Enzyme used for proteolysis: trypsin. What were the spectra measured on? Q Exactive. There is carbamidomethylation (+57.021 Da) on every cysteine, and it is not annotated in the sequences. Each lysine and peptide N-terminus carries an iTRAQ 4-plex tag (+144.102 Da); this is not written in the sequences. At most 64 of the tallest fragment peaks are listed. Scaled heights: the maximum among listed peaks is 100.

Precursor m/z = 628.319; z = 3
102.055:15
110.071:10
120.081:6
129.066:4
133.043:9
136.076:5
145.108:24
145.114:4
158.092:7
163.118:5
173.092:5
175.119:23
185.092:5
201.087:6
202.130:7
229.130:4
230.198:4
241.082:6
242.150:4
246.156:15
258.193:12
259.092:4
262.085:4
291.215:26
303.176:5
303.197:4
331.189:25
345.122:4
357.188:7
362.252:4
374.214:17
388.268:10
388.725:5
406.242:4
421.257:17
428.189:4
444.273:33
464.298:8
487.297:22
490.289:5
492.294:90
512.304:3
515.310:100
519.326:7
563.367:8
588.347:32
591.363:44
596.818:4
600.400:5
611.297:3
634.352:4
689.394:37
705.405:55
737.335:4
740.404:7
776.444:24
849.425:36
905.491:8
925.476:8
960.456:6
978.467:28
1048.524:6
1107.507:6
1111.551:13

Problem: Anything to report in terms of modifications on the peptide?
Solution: No, none to report.

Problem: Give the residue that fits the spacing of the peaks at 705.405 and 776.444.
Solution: Gap 71.039: alanine (A), residue mass 71.037.

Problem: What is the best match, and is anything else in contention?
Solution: LYAVNAEECTTLQAR - confident, 99%

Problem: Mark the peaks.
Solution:
| m/z | ion |
|---|---|
| 102.055 | imm. E |
| 133.043 | imm. C(cam) |
| 136.076 | imm. Y |
| 145.108 | intact tag |
| 158.092 | y1-NH3 |
| 173.092 | int AE-CO |
| 175.119 | y1 |
| 201.087 | int AE |
| 229.130 | y2-NH3 |
| 230.198 | a1 |
| 241.082 | int EE-H2O |
| 242.150 | int LQ |
| 246.156 | y2 |
| 258.193 | b1 |
| 259.092 | int EE |
| 262.085 | int CT |
| 357.188 | y3-NH3 |
| 374.214 | y3 |
| 421.257 | b2 |
| 464.298 | a3 |
| 487.297 | y4 |
| 492.294 | b3 |
| 563.367 | a4 |
| 588.347 | y5 |
| 591.363 | b4 |
| 689.394 | y6 |
| 705.405 | b5 |
| 776.444 | b6 |
| 849.425 | y7 |
| 905.491 | b7 |
| 960.456 | y8-H2O |
| 978.467 | y8 |
| 1107.507 | y9 |

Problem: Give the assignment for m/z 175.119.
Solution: The signal at m/z 175.119 is annotated y1: the last residue (R), charge 1+.

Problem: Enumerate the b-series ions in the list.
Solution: b1, b2, b3, b4, b5, b6 and b7.

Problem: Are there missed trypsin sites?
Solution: Missed cleavages: none.